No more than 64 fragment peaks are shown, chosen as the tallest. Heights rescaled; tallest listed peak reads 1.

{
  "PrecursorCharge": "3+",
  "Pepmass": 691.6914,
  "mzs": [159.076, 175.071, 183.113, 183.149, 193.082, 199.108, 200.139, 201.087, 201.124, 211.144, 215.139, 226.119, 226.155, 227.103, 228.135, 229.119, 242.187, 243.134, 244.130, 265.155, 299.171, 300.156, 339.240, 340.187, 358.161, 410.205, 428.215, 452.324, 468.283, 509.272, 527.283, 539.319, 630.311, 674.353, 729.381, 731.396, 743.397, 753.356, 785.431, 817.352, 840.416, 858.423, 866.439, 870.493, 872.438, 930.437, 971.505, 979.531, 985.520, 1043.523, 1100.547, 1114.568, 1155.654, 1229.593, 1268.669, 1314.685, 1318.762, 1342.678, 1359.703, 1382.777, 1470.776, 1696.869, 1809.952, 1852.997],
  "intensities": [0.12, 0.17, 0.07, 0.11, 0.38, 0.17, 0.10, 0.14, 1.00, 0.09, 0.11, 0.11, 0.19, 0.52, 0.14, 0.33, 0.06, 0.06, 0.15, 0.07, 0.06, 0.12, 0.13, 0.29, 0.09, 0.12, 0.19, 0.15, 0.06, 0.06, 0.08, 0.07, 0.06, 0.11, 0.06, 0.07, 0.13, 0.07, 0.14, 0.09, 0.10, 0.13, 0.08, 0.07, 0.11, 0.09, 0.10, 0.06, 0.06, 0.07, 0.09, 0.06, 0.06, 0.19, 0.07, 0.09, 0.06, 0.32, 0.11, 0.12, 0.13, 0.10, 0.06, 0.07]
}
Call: DLEDKKEIEELKPEIASS
Estimated confidence: almost certain, 99%
Also possible: n/a
Elemental formula: C89H149N21O35
Theoretical neutral mass: 2072.0525 Da
Precursor error: -0.1 ppm
Intensity explained: 46%
Bond coverage: 13 of 17
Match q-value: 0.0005
Protein: Small ribosomal subunit protein RACK1 (rack-1, Q21215)
Organism: Caenorhabditis elegans
Measured neutral mass: 2072.052 Da
Marked peaks:
- 193.082: y2
- 731.396: y7
- 979.531: y17++
- 229.119: b2
- 358.161: b3
- 729.381: b6
- 858.423: b7
- 971.505: b8
- 1100.547: b9
- 1229.593: b10
- 1342.678: b11
- 1470.776: b12
- 1696.869: b14
- 1809.952: b15
- 175.071: y2-H2O
- 840.416: b7-H2O
- 201.124: a2
- 1314.685: a11
- 339.240: int LKP
- 340.187: int PEI
- 468.283: int ELKP

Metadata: organism=Caenorhabditis elegans. Experimental condition: strain: syp-4::ha(ie29); gfp::cosa-1(meIs8); genotype: HA-tagged SYP-4, GFP-tagged COSA-1; material: meiotic nuclei from germline; time: young adult (48 hours after L1); medium: peptone-enriched nematode growth medium with E. coli OP50; treatment: bait: anti-HA antibody (SYP-4::HA); extract: anti-HA immunoprecipitation, in-gel digestion. The peptides come from proteins digested with chymotrypsin.